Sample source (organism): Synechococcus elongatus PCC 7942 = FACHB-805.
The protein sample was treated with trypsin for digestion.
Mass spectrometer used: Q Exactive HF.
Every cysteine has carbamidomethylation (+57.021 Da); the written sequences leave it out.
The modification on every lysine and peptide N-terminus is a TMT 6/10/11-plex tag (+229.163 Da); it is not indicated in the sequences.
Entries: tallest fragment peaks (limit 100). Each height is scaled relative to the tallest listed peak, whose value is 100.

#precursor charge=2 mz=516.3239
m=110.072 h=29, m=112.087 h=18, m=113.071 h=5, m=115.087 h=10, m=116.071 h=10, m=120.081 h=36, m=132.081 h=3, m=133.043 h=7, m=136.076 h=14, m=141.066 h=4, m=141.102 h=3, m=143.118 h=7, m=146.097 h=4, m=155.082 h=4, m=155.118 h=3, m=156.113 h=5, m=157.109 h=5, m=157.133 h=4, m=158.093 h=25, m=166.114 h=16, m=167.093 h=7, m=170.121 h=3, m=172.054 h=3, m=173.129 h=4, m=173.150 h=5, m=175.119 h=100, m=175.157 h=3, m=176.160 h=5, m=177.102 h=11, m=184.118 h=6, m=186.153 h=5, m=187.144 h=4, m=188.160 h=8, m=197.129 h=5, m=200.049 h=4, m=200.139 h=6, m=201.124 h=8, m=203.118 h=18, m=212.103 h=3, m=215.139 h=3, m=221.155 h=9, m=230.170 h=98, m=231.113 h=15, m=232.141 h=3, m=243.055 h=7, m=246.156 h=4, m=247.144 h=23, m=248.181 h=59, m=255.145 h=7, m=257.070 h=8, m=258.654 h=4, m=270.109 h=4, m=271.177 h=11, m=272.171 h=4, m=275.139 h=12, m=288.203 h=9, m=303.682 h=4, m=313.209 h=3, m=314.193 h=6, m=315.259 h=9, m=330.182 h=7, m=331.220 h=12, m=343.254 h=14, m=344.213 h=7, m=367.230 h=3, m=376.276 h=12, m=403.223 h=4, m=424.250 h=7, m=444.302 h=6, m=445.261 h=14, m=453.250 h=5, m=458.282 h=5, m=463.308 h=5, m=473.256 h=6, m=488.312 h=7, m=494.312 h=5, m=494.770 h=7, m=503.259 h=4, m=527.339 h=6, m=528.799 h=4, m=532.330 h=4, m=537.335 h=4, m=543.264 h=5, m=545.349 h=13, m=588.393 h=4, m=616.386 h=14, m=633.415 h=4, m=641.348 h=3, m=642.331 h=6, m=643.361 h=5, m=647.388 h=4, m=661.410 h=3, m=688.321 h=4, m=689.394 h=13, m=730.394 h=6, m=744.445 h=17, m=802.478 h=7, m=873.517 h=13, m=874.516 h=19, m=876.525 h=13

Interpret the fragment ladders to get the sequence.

Precursor record: m/z 516.3239 | charge 2+ | neutral mass 1030.633 Da.

y ladder, starting at 19.018 for water plus a proton, read from the C-terminus:
y1 175.119: +156.101 = R
y2 288.203: +113.084 = L/I
y? 689.394: +401.191 = residues not identified by this step
Whole peptide (MH+) minus the last y ion: 342.25 = L/I with the terminal +229.16

b-ion ladder, read starting at the N-terminus, from a single proton (1.007):
b1 343.254: +342.247 = L/I with the terminal +229.16
b2 444.302: +101.048 = T
b3 545.349: +101.047 = T
b4 616.386: +71.037 = A
b5 744.445: +128.059 = Q
The gap from the last b ion to the whole peptide (MH+, less water) is 269.18, which corresponds to a mass that would fit L/I + R

The spectrum matches ITTAQLR, whose calculated mass is 1030.634 Da. The steps do not tell L from I, so the letters chosen there are not shown by the ladders.

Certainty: confident
Assignments:
112.087,imm(R-NH3)
157.109,y1-H2O
158.093,y1-NH3
175.119,y1
230.170,whole tag
271.177,y2-NH3
288.203,y2
315.259,a1
343.254,b1
444.302,b2
527.339,b3-H2O
545.349,b3
588.393,a4
616.386,b4
689.394,y6
744.445,b5